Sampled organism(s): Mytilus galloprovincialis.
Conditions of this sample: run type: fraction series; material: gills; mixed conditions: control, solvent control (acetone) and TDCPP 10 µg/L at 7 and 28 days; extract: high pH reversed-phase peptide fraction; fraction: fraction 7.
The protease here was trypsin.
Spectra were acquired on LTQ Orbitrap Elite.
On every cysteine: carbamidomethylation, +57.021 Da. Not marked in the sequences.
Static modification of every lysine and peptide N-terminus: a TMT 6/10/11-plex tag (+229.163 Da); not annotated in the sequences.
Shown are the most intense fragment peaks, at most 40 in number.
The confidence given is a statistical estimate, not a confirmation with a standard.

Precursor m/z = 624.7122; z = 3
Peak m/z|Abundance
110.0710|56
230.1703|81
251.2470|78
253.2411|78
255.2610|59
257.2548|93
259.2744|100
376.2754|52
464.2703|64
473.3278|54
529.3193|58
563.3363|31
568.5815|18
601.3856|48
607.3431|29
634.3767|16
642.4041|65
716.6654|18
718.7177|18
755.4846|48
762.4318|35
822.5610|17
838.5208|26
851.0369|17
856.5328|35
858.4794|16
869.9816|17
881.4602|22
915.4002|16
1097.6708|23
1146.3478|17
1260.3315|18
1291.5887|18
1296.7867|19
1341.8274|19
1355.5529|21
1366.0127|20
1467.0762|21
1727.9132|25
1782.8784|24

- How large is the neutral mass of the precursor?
  Multiplying (m/z − 1.00728) by 3 gives a neutral mass of 1871.115 Da.

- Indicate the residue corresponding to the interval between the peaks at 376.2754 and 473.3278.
  The spacing comes out at 97.0524. That corresponds to proline (P), residue mass 97.0528.

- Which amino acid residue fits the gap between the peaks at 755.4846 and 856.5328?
  The gap comes to 101.0482. The residue that fits is threonine (T), residue mass 101.0477.

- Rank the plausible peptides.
  AVELLTLSSQGAPK
Conf.: 99%

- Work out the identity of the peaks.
  230.17 is cleaved tag, 376.28 is y1, 473.33 is y2, 529.32 is b3, 601.39 is y4, 642.40 is b4, 755.48 is b5, 838.52 is b6-H2O, 856.53 is b6

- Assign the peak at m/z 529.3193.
  That peak, m/z 529.3193, is b3: the first 3 residues (AVE), charge 1+.

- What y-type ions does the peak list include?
  y1, y2 and y4.